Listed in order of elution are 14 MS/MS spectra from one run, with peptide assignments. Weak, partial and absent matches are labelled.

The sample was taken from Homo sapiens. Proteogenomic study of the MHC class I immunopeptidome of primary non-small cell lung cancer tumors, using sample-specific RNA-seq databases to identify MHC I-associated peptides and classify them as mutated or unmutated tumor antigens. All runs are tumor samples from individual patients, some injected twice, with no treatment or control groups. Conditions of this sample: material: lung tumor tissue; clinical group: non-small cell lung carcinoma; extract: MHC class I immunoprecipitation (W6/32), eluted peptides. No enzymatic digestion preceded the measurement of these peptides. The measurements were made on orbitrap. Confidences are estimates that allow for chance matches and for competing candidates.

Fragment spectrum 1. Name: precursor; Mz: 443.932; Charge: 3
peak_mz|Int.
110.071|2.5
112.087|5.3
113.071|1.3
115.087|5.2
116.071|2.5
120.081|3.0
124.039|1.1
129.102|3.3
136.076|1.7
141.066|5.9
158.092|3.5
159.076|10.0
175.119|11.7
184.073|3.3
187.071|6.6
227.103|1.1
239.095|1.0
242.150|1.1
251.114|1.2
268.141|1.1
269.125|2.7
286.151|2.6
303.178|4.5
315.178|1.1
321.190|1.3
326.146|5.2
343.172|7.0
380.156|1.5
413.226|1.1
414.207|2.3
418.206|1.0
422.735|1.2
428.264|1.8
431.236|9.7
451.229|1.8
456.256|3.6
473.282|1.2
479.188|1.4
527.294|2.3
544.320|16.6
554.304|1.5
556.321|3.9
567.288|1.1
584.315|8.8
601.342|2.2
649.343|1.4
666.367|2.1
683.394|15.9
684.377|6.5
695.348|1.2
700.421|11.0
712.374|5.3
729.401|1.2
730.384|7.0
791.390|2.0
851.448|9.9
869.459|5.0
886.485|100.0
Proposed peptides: no reliable match

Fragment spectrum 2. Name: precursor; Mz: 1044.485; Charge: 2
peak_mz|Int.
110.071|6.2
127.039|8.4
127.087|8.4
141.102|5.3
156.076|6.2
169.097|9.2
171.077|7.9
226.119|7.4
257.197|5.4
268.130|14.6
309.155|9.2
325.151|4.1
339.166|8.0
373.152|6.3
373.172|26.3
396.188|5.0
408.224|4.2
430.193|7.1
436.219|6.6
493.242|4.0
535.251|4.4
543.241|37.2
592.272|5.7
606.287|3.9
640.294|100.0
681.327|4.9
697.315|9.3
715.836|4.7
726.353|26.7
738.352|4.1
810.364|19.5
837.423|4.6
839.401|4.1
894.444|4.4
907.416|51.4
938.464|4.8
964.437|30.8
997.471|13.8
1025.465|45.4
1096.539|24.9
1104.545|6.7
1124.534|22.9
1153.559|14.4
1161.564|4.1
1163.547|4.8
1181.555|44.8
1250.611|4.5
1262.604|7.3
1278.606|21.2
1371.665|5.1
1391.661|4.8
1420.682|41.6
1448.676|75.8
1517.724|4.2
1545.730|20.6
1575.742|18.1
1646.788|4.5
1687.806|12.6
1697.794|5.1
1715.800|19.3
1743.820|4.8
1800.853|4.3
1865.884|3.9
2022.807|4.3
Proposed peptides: unidentified

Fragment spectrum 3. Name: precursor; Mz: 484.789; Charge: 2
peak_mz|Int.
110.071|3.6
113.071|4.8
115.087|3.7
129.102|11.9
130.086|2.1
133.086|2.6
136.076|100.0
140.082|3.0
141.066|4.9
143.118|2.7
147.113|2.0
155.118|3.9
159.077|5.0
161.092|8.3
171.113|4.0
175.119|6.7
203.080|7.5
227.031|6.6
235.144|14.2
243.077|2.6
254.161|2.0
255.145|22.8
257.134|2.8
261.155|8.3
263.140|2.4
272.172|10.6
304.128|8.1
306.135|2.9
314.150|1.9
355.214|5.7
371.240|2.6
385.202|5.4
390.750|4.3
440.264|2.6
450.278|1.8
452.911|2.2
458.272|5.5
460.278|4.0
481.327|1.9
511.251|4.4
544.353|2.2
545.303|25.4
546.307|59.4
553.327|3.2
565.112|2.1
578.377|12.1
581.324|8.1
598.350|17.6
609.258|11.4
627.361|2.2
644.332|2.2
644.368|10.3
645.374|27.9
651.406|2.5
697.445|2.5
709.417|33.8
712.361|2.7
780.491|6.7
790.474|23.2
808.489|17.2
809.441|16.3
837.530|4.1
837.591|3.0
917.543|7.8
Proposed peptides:
- MPRPVKVAA (good, 90%)
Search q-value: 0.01; Protein: Phosphofurin acidic cluster sorting protein 1 (PACS1, Q6VY07); Position in protein: 620-628
Matched peaks: {"161.092": "y2", "837.530": "y8", "385.202": "b3", "581.324": "b5", "709.417": "b6", "355.214": "b6++", "808.489": "b7", "440.264": "b8++", "790.474": "b7-H2O", "553.327": "a5", "780.491": "a7"}
Looks chimeric with: GTYVSSVPR, charge 2, m/z 483.26; its peaks: b2 159.077, y1 175.119, y2 272.172, y3 371.240, y4 458.272, y5 545.303, y6 644.368

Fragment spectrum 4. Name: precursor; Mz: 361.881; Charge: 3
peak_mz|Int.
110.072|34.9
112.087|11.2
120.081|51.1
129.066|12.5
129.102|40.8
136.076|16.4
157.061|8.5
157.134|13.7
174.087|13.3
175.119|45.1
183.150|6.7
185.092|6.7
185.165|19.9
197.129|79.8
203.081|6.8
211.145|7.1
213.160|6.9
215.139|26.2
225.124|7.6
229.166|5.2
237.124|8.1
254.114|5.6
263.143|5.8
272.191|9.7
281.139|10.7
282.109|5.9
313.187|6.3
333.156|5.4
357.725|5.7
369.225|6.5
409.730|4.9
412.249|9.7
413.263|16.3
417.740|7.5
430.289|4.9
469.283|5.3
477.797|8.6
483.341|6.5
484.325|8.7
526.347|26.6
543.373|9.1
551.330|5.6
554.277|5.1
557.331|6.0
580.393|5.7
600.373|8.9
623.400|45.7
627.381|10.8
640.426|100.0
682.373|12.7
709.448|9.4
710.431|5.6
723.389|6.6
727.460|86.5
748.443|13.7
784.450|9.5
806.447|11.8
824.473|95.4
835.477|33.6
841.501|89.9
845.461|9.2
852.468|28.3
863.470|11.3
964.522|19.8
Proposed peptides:
- ELNSPLVRR (firm, 99%)
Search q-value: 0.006; Protein: Dual E2 ubiquitin-conjugating enzyme/E3 ubiquitin-protein ligase BIRC6 (BIRC6, Q9NR09); Position in protein: 617-625
Matched peaks: {"175.119": "y1", "430.289": "y3", "543.373": "y4", "272.191": "y4++", "640.426": "y5", "727.460": "y6", "841.501": "y7", "477.797": "y8++", "413.263": "y3-NH3", "526.347": "y4-NH3", "623.400": "y5-NH3", "709.448": "y6-H2O", "710.431": "y6-NH3", "824.473": "y7-NH3", "412.249": "y7-H2O++", "469.283": "y8-NH3++", "225.124": "b2-H2O", "215.139": "a2", "183.150": "int(PL-CO)", "185.092": "int(SP)", "185.165": "int(LV-CO)", "211.145": "int(PL)", "213.160": "int(LV)", "112.087": "Imm-R-NH3"}

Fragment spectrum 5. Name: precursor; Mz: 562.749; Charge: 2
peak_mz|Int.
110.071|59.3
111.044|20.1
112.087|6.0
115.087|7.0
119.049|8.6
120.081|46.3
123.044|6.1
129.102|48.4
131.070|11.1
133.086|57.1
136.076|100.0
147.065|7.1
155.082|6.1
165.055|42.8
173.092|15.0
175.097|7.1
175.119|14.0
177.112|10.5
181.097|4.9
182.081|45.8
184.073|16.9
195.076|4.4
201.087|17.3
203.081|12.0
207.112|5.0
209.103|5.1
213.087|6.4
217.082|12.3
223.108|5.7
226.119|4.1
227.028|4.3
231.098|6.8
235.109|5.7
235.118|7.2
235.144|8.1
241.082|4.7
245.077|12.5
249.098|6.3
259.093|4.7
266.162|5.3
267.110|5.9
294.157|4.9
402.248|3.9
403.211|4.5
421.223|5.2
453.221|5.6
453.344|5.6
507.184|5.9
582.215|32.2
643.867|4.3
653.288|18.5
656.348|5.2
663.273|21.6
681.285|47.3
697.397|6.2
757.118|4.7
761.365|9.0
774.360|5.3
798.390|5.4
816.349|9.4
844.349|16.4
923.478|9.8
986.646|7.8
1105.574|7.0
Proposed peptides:
- EEEHGVYVY (good, 95%)
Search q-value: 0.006; Protein: PAN2-PAN3 deadenylation complex catalytic subunit PAN2 (PAN2, Q504Q3); Position in protein: 842-850
Matched peaks: {"182.081": "y1", "259.093": "b2", "582.215": "b5", "681.285": "b6", "844.349": "b7", "241.082": "b2-H2O", "507.184": "b4-H2O", "663.273": "b6-H2O", "231.098": "a2", "653.288": "a6", "816.349": "a7", "294.157": "int(HGV)", "110.071": "Imm-H", "136.076": "Imm-Y"}

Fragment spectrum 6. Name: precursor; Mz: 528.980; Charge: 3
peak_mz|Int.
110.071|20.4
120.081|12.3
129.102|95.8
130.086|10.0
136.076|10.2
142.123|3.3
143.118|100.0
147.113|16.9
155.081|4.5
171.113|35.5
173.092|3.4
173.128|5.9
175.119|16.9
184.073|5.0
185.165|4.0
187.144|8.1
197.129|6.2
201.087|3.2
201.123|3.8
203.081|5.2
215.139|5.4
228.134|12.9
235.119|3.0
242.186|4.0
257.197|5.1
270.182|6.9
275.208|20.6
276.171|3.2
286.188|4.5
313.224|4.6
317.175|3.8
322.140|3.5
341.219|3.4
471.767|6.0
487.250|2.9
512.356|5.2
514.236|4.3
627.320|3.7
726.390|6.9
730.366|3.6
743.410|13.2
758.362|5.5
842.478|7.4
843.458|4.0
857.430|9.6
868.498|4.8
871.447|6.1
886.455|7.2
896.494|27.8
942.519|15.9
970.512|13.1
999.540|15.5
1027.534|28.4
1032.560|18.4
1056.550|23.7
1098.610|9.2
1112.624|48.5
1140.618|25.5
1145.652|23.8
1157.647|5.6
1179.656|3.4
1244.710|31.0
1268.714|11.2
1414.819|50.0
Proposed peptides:
- AVGIVIGRNGEMIKK (firm, 98%)
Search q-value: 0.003
Matched peaks: {"147.113": "y1", "275.208": "y2", "1032.560": "y9", "1145.652": "y10", "1244.710": "y11", "1414.819": "y13", "171.113": "b2", "228.134": "b3", "341.219": "b4", "129.102": "y1-H2O", "130.086": "y1-NH3", "257.197": "y2-H2O", "143.118": "a2", "313.224": "a4", "270.182": "int(VGI)"}

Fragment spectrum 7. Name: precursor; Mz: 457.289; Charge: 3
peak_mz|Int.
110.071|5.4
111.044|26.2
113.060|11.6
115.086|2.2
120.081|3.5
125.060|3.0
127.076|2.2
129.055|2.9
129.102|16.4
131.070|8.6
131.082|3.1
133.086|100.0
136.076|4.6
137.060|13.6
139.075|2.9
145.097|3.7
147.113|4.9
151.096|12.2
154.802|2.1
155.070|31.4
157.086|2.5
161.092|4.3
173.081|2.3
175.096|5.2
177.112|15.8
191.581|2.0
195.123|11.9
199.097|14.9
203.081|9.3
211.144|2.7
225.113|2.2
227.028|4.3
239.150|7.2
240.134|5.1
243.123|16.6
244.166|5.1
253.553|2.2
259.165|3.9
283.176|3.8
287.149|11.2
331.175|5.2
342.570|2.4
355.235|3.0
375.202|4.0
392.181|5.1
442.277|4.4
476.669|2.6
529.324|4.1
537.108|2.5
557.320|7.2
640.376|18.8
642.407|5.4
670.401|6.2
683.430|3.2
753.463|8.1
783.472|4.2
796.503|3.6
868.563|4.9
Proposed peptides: no peptide assigned

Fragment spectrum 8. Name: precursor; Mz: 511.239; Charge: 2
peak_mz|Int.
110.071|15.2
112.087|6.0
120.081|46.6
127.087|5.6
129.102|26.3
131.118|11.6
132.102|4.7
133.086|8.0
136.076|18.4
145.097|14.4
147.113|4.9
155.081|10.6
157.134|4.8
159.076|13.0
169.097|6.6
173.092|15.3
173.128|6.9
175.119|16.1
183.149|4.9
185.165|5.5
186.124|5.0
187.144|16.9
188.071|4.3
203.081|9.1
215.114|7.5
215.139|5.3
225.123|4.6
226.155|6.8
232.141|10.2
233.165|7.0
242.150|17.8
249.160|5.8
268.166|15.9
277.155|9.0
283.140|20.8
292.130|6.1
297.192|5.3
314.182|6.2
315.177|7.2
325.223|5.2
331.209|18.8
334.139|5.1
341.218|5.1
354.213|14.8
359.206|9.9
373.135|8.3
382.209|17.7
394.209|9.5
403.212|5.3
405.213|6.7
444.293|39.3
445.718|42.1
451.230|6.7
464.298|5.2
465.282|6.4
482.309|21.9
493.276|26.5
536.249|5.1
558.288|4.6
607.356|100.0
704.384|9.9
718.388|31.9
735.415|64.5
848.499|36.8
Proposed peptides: unknown
Some peaks fit a peptide that may have been co-isolated: ATLQYIVGR, charge 2, m/z 510.80; its peaks: b2 173.092, y1 175.119, y2 232.141, y3 331.209, y4 444.293, y5 607.356, y6 735.415, y7 848.499

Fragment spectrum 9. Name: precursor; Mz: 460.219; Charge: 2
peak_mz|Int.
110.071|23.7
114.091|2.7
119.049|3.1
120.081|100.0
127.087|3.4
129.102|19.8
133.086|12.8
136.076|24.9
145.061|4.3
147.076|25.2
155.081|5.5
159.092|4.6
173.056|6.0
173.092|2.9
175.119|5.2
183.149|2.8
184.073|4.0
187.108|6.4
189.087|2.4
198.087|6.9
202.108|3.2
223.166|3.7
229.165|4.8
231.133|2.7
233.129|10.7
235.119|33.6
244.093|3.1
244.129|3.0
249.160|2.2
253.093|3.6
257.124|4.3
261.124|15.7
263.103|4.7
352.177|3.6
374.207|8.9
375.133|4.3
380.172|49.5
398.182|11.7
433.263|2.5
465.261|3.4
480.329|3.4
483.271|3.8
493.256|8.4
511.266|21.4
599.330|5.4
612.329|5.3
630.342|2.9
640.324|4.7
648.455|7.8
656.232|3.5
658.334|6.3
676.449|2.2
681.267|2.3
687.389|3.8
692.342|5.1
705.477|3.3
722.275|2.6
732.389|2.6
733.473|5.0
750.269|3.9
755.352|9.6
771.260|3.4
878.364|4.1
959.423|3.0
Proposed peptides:
- HPYLFDGA (good, 90%)
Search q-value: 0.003
Matched peaks: {"147.076": "y2", "235.119": "b2", "398.182": "b3", "511.266": "b4", "658.334": "b5", "244.093": "y3-H2O", "380.172": "b3-H2O", "493.256": "b4-H2O", "640.324": "b5-H2O", "755.352": "b6-H2O", "483.271": "a4", "630.342": "a5", "145.061": "int(DG-CO)", "173.056": "int(DG)", "233.129": "int(PY-CO)", "261.124": "int(PY)", "263.103": "int(FD)", "374.207": "int(PYL)", "110.071": "Imm-H", "120.081": "Imm-F", "136.076": "Imm-Y"}

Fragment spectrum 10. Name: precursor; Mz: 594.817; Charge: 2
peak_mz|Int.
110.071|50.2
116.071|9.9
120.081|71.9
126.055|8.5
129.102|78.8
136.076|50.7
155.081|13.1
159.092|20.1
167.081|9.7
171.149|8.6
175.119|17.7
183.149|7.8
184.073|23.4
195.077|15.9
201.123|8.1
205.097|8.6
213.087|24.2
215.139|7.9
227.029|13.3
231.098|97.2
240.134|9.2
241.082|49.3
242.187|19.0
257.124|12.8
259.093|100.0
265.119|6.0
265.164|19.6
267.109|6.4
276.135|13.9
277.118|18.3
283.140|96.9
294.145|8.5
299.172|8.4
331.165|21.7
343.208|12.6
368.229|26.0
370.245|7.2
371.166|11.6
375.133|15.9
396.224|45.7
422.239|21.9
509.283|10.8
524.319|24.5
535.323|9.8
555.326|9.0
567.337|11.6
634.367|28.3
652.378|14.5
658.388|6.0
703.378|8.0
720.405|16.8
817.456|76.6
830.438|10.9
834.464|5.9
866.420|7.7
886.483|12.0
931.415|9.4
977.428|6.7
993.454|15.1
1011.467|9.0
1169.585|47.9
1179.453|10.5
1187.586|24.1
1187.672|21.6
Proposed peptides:
- EELPGQLKQF (firm, 99%)
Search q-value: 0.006; Protein: Glutathione S-transferase Mu 3 (GSTM3, P21266); Position in protein: 133-142
Matched peaks: {"294.145": "y2", "422.239": "y3", "535.323": "y4", "720.405": "y6", "817.456": "y7", "259.093": "b2", "276.135": "y2-H2O", "277.118": "y2-NH3", "703.378": "y6-NH3", "241.082": "b2-H2O", "231.098": "a2", "283.140": "int(PGQ)", "299.172": "int(GQL)", "370.245": "int(QLK)", "396.224": "int(LPGQ)", "524.319": "int(PGQLK)", "652.378": "int(PGQLKQ)", "120.081": "Imm-F"}

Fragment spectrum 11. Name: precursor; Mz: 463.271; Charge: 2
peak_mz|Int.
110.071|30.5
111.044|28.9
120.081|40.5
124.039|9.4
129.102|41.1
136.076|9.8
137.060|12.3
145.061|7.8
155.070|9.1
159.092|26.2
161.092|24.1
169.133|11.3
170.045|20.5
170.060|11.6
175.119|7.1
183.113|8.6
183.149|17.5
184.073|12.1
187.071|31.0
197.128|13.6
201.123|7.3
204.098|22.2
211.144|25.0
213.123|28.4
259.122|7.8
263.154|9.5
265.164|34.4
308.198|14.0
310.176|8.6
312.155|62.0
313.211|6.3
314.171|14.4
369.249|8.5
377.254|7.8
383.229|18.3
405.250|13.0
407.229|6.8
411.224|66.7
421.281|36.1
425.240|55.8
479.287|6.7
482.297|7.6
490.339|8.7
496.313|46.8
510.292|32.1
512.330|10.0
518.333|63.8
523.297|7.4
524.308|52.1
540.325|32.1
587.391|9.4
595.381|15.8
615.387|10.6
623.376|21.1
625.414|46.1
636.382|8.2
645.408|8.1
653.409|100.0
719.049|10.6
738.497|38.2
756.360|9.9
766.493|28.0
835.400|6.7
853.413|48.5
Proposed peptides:
- LPVDVVVNA (good, 90%)
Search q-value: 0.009; Protein: Protein mono-ADP-ribosyltransferase PARP14 (PARP14, Q460N5); Position in protein: 814-822
Matched peaks: {"204.098": "y2", "211.144": "b2", "425.240": "b4", "524.308": "b5", "623.376": "b6", "187.071": "y2-NH3", "407.229": "b4-H2O", "183.149": "a2", "496.313": "a5", "595.381": "a6"}

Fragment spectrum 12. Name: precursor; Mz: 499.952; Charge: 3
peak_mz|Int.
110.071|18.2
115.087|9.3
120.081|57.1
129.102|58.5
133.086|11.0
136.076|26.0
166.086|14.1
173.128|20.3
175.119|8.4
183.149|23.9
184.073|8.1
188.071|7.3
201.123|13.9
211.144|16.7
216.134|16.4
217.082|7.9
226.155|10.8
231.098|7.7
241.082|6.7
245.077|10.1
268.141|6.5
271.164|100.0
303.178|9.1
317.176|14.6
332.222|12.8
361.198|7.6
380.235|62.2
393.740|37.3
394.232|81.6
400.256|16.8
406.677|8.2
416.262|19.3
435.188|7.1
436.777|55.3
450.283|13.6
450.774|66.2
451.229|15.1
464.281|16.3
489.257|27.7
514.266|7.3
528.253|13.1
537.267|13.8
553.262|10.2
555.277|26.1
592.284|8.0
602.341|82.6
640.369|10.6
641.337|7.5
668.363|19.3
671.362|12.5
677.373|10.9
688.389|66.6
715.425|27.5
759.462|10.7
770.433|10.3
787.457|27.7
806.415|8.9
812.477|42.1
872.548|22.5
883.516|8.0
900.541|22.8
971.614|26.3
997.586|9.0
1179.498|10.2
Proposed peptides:
- EESKVLPIIQRW (good, 90%)
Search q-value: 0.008; Protein: Histone-lysine N-methyltransferase SETD2 (SETD2, Q9BYW2); Position in protein: 1816-1827
Matched peaks: {"361.198": "y2", "489.257": "y3", "602.341": "y4", "715.425": "y5", "812.477": "y6", "241.082": "b2-H2O", "555.277": "b5-H2O", "668.363": "b6-H2O", "231.098": "a2"}

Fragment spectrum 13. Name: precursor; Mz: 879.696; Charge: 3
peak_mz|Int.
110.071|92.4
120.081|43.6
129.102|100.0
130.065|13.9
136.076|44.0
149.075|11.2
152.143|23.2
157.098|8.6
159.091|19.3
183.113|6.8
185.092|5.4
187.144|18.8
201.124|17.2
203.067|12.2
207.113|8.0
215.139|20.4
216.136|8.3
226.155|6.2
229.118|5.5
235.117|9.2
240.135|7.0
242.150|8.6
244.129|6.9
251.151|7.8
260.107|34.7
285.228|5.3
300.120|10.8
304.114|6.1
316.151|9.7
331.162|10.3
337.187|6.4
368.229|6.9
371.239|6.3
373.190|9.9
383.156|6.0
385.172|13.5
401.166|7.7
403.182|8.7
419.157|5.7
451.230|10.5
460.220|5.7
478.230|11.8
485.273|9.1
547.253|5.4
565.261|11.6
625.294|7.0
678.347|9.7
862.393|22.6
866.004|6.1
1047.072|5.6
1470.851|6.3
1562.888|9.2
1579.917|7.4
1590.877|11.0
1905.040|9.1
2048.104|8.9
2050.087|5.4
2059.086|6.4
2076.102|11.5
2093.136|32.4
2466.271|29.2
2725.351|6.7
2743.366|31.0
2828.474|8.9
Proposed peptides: no peptide assigned

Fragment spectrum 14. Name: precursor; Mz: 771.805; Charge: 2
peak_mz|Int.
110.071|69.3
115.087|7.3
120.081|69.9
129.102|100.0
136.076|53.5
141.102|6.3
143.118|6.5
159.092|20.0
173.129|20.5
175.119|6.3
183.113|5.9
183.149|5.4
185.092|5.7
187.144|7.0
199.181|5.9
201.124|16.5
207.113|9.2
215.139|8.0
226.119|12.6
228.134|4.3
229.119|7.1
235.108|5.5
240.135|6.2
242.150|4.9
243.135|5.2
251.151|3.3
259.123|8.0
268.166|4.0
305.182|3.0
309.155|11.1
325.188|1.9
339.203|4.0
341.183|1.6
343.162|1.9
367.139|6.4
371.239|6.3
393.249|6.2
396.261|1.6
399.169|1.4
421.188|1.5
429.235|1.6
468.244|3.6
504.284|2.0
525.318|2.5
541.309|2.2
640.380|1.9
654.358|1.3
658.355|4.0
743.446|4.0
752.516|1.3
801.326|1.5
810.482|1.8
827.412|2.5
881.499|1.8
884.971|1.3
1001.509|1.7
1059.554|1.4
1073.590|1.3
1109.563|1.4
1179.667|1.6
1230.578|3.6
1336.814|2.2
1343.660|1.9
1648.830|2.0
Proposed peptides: unidentified